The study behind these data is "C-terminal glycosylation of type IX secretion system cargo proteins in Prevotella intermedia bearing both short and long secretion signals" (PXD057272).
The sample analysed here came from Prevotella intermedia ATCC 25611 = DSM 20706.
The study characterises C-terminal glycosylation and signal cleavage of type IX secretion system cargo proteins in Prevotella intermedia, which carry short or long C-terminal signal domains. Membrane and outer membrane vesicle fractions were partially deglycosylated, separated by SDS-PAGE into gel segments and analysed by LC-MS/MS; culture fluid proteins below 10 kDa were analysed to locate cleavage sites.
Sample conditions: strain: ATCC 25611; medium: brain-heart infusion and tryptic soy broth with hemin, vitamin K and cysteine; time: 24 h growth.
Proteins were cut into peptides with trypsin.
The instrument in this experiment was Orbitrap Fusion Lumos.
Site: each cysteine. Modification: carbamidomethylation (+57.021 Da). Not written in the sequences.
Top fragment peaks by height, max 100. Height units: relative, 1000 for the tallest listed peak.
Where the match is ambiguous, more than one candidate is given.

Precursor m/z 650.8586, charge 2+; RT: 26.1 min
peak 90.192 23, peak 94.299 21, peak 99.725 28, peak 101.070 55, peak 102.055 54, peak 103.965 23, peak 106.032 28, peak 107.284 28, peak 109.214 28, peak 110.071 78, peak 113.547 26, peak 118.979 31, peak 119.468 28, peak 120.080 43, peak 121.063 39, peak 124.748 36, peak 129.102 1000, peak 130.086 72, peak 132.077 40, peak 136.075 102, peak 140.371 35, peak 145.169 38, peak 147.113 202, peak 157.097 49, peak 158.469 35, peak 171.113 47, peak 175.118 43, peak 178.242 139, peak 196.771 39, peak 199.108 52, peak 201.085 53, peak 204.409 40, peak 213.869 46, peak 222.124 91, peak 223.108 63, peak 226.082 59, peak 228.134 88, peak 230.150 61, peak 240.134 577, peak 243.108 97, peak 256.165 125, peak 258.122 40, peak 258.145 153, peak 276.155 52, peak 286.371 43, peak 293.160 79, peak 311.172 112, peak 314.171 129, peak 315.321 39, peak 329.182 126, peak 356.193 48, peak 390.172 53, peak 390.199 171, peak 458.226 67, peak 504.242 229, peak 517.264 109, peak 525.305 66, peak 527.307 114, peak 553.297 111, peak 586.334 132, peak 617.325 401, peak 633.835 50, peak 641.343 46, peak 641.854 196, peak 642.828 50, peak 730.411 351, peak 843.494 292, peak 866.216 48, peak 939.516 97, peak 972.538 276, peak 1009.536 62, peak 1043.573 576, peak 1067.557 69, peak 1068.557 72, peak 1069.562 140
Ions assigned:
ion	m/z
y1	147.113
y2	276.155
y4	390.199
y5	504.242
y6	617.325
y7	730.411
y8	843.494
y9	972.538
y10	1043.573
y11^2	586.334
b2	258.145
b3	329.182
b4	458.226
y1-18	129.102
y1-17	130.086
b2-18	240.134
b3-18	311.172
b5-18	553.297
a1	102.055
a2	230.150
precursor-18^2	641.854
AE internal	201.085
LN internal	228.134
AEL internal	314.171
Ranked matches:
1) EKAELILNGGEK (confident, 99%)
PTMs: none
Calculated mass: 1299.7034 Da
Backbone bonds with an ion: 10 of 11
Protein's organism: Prevotella intermedia
Precursor neutral mass: 1299.703 Da